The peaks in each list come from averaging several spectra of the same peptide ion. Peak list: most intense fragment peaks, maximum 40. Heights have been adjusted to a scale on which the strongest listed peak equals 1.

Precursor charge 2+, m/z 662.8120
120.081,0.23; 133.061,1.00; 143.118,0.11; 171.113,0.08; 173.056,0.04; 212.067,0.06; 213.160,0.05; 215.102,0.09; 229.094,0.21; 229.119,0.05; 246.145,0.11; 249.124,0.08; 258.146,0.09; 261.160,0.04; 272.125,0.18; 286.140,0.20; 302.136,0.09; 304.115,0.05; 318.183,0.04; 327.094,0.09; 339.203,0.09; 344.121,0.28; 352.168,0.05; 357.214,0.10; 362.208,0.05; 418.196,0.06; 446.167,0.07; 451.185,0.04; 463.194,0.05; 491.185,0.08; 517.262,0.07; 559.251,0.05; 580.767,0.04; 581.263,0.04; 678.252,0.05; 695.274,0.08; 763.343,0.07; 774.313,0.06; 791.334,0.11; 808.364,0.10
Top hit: NNDFFGLVDGLN 0.99
Modified residues: none; Formula: C59H85N15O20; Calculated mass: 1323.6095 Da; Matched intensity: 78%; Protein match: Putative outer membrane porin protein NmpC (nmpC, P21420); Residues the ladder does not order: F5-G6, D9-G10
Marked peaks:
F immonium	120.081
y1	133.061
int GL-CO	143.118
int GL	171.113
int DG	173.056
b2-NH3	212.067
int LV	213.160
int VD	215.102
b2	229.094
y2-NH3	229.119
y2	246.145
int VDG	272.125
y3-NH3	286.140
int FGL	318.183
b3-NH3	327.094
b3	344.121
int FFG	352.168
y4	418.196
a4	463.194
b4	491.185
y5	517.262
b6-NH3	678.252
b6	695.274
b7-NH3	791.334
b7	808.364

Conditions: Source species: Escherichia coli. For these spectra the fragmentation method was HCD.